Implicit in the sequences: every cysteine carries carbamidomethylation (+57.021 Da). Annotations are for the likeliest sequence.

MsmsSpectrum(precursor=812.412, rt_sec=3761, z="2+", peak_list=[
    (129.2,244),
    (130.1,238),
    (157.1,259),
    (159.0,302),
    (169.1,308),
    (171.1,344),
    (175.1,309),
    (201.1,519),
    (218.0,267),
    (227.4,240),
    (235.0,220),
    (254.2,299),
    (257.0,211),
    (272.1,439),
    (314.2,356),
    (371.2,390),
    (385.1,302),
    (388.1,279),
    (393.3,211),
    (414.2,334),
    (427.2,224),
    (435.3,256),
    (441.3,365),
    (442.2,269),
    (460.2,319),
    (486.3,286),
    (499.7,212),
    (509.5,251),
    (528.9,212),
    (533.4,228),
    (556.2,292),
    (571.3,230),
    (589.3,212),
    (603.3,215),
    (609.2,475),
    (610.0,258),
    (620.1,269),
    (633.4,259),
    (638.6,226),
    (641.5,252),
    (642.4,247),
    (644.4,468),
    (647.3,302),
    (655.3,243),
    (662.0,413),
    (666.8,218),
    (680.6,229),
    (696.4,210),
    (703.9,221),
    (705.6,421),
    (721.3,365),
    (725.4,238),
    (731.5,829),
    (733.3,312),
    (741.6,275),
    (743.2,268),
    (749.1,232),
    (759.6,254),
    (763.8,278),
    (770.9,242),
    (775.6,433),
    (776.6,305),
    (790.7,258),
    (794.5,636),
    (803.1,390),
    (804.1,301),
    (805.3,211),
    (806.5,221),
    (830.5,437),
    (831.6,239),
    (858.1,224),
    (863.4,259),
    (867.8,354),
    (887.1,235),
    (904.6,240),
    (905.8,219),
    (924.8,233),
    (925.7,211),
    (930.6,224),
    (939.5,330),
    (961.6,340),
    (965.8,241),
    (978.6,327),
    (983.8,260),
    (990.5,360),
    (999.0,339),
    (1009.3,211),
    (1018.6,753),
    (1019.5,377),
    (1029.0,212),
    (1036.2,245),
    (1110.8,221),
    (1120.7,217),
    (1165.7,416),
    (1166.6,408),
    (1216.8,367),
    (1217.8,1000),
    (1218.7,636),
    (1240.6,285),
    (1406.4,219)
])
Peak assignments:
175.1	y1
644.4	y6
731.5	y7
830.5	y8
961.6	y9
1018.6	y10
1165.7	y11
741.6	y15++
794.5	b9
157.1	y1-H2O
441.3	b6-H2O
803.1	precursor-H2O++
831.6	y8 M+1
1019.5	y10 M+1
Candidates, best first:
1. AATGGTFGMVSPSLTAR [confident]
Formula: C69H114N20O23S; Calculated mass: 1622.8086 Da; Intensity explained: 20%; Backbone bonds with an ion: 8 of 16; Taxon: Toxoplasma gondii; Measured neutral mass: 1622.809 Da; Order not shown by the fragments: T3-T6, P12-A16

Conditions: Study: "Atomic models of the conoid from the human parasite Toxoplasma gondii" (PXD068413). Derived from Toxoplasma gondii. enzyme=trypsin. For these measurements the instrument was Orbitrap Eclipse. The fragment scans are low resolution (about ±0.5 m/z).